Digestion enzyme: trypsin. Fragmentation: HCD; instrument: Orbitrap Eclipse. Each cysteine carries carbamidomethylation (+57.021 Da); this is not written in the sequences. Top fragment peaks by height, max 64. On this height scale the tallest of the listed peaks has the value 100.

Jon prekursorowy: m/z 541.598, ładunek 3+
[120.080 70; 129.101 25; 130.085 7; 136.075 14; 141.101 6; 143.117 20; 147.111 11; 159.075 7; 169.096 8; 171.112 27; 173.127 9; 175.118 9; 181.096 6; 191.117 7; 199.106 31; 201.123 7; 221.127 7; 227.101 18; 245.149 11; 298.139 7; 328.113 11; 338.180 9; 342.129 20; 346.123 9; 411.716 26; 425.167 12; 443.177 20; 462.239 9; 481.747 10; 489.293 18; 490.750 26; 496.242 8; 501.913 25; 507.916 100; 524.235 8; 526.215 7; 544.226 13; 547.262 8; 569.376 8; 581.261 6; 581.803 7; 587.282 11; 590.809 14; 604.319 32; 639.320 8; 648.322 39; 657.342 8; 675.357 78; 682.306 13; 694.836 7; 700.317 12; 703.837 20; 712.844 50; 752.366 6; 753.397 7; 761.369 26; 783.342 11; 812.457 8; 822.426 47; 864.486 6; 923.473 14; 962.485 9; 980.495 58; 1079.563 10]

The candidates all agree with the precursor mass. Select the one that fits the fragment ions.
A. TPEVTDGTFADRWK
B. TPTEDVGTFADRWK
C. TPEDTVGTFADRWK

Choose C, TPEDTVGTFADRWK. Looking at matched b and y ions, we get 17 for A, 18 for B and 21 for C.

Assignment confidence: firm
Peaks accounted for:
| m/z | ion |
|---|---|
| 120.080 | imm. F |
| 129.101 | y1-H2O |
| 130.085 | y1-NH3 |
| 147.111 | y1 |
| 159.075 | internal-GT |
| 171.112 | a2 |
| 173.127 | internal-TV-CO |
| 181.096 | b2-H2O |
| 199.106 | b2 |
| 201.123 | internal-TV |
| 227.101 | internal-PE |
| 245.149 | y3 2+ |
| 328.113 | internal-EDT-H2O |
| 338.180 | y5 2+ |
| 342.129 | internal-PED |
| 346.123 | internal-EDT |
| 411.716 | y6 2+ |
| 425.167 | b4-H2O |
| 443.177 | b4 |
| 462.239 | y7 2+ |
| 481.747 | y8-H2O 2+ |
| 489.293 | y3 |
| 490.750 | y8 2+ |
| 507.916 | y13 3+ |
| 526.215 | b5-H2O |
| 544.226 | b5 |
| 581.803 | y10-H2O 2+ |
| 590.809 | y10 2+ |
| 604.319 | y4 |
| 639.320 | y11-H2O 2+ |
| 648.322 | y11 2+ |
| 657.342 | y5-H2O |
| 675.357 | y5 |
| 682.306 | b7-H2O |
| 700.317 | b7 |
| 703.837 | y12-H2O 2+ |
| 712.844 | y12 2+ |
| 752.366 | y13-H2O 2+ |
| 761.369 | y13 2+ |
| 822.426 | y6 |
| 923.473 | y7 |
| 962.485 | y8-H2O |
| 980.495 | y8 |
| 1079.563 | y9 |